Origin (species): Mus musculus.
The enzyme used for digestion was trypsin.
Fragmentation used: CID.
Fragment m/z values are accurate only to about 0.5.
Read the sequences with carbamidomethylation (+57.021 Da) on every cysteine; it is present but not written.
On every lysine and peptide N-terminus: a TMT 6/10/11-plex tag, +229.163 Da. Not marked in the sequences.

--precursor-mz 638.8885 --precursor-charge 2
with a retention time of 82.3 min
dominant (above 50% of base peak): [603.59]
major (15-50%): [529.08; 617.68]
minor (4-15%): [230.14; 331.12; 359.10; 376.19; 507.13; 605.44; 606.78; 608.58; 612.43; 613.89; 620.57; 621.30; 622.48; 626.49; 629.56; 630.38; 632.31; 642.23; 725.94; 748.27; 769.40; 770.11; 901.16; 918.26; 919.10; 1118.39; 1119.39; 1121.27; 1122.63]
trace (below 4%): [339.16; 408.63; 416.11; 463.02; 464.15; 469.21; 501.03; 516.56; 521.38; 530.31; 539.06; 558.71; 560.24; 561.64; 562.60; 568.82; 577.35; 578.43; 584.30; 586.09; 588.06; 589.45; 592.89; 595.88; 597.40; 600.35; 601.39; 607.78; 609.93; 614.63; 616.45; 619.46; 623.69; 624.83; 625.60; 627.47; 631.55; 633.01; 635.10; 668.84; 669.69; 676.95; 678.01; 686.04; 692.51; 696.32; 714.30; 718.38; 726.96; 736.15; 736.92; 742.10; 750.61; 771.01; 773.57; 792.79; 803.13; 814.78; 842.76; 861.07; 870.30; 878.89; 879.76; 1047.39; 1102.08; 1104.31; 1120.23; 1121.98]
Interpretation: EGLLQMK
Certainty: 0.95
PTMs: only the fixed ones
Elemental formula: C51[13C]8H103N11[15N]2O15S
Calculated mass: 1275.7626 Da
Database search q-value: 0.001
Observed mass: 1275.762 Da
Stretches of unproven order: G2-L3
Explained peaks:
* 331.12 = a1
* 376.19 = y1
* 501.03 = a3
* 507.13 = y2
* 529.08 = b3
* 629.56 = prec-H2O^2
* 635.10 = y3
* 642.23 = b4
* 748.27 = y4
* 770.11 = b5
* 771.01 = b5 iso1
* 918.26 = y6
* 919.10 = y6 iso1